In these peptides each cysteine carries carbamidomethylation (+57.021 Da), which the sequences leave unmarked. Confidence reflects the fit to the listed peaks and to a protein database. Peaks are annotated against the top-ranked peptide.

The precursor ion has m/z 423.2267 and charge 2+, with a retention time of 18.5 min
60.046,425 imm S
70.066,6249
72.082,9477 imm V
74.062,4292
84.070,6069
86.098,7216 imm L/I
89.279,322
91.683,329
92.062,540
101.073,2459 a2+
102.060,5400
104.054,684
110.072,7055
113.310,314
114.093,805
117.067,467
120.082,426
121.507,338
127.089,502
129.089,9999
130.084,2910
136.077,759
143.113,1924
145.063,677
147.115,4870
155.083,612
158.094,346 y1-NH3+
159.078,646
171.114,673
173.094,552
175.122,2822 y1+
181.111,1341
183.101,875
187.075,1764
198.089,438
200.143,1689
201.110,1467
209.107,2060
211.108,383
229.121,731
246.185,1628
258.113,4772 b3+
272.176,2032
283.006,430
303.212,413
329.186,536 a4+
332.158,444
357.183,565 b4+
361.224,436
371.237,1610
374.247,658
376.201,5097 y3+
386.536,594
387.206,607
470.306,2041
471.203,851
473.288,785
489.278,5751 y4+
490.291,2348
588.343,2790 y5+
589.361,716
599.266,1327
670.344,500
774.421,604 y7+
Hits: {"AGEVLSNR": "95%"}
Elemental formula: C34H60N12O13; Calculated monoisotopic mass: 844.4403 Da; Cleavages seen: 5 of 7; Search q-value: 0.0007; From protein: NADH-quinone oxidoreductase subunit J (nuoJ, P0AFE2); Protein positions: 164-171; Species: Escherichia coli; Order not fixed by the main ion series: G2-E3, S6-N7

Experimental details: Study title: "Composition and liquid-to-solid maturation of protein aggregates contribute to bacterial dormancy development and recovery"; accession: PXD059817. The origin of the sample is Escherichia coli. Sample details: material: cells; extract: insoluble protein aggregates (detergent-washed pellet). Proteolysis was carried out with trypsin. Instrument for these spectra: Q Exactive HF.